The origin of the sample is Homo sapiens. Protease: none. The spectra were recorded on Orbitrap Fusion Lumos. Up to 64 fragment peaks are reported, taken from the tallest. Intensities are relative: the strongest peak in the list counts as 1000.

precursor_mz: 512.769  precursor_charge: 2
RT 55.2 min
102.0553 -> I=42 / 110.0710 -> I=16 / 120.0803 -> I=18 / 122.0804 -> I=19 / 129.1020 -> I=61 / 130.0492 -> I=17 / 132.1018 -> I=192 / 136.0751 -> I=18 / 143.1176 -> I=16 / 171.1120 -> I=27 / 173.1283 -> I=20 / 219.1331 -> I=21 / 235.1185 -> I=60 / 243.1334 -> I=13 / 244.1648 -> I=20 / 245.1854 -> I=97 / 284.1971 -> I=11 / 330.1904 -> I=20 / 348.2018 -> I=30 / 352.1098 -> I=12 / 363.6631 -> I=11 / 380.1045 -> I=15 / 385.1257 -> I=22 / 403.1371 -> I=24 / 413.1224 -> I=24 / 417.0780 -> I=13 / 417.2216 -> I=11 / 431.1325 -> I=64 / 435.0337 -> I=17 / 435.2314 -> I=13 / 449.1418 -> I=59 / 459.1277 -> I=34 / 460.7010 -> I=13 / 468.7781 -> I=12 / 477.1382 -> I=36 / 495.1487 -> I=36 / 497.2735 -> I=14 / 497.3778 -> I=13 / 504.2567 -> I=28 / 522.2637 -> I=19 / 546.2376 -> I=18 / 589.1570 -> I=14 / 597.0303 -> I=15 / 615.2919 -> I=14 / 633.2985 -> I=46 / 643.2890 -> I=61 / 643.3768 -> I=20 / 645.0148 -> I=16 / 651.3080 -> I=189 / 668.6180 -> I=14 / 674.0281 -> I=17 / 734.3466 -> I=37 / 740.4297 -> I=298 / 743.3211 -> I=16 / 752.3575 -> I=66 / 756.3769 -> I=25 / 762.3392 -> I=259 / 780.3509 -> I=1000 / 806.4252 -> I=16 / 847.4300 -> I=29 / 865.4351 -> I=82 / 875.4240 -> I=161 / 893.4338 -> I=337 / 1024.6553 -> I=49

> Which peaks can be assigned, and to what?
{"780.3509": "b7", "893.4338": "b8", "762.3392": "b7-18", "132.1018": "y1", "651.3080": "b6", "875.4240": "b8-18", "245.1854": "y2", "865.4351": "a8", "752.3575": "a7", "643.2890": "PISSEE internal", "235.1185": "b2", "633.2985": "b6-18", "102.0553": "E immonium", "348.2018": "b3", "504.2567": "prec-17^2", "330.1904": "b3-18", "522.2637": "b5", "110.0710": "H immonium", "435.2314": "b4", "243.1334": "EL internal", "417.2216": "b4-18"}

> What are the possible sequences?
1. HPISSEELL 99%

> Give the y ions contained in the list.
y1 and y2.